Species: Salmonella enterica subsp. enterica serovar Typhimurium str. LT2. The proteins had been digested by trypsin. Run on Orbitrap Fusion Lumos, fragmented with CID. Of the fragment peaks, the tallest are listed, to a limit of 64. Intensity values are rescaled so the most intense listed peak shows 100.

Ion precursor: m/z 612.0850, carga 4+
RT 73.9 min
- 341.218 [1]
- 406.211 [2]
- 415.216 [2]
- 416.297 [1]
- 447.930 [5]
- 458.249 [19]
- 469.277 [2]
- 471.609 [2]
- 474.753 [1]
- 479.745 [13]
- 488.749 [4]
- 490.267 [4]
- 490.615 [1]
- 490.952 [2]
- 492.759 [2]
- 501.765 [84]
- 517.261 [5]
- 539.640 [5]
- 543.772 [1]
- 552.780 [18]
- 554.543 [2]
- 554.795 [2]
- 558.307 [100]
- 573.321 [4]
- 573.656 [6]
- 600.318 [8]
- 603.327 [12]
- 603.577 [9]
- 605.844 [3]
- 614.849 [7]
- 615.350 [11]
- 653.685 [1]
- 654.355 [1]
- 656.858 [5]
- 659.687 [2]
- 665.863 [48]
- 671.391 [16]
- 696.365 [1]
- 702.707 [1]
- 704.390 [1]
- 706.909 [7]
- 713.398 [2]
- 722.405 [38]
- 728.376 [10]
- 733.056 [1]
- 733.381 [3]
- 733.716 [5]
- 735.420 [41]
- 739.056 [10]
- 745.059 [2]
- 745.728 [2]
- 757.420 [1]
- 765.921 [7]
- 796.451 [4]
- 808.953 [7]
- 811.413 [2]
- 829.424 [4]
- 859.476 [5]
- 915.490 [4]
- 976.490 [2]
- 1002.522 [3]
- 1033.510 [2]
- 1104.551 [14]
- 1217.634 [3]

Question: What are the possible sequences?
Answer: LVQQMQTFGALLLSPADTDKLR (secure)

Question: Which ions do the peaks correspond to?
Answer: [(416.297, "y3"), (915.490, "y8"), (458.249, "y8^2+"), (1002.522, "y9"), (501.765, "y9^2+"), (558.307, "y10^2+"), (614.849, "y11^2+"), (671.391, "y12^2+"), (447.930, "y12^3+"), (706.909, "y13^2+"), (471.609, "y13^3+"), (735.420, "y14^2+"), (490.615, "y14^3+"), (808.953, "y15^2+"), (539.640, "y15^3+"), (859.476, "y16^2+"), (573.321, "y16^3+"), (659.687, "y18^3+"), (745.059, "y20^3+"), (341.218, "b3"), (469.277, "b4"), (600.318, "b5"), (728.376, "b6"), (829.424, "b7"), (976.490, "b8"), (1033.510, "b9"), (1104.551, "b10"), (1217.634, "b11"), (615.350, "y5-NH3"), (492.759, "y9-H2O^2+"), (605.844, "y11-H2O^2+"), (811.413, "b7-H2O"), (490.952, "y14^3+ isotope"), (573.656, "y16^3+ isotope")]

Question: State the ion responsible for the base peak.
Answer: m/z 558.307 is due to y10^2+, that is, the last 10 residues (LSPADTDKLR), charge 2+.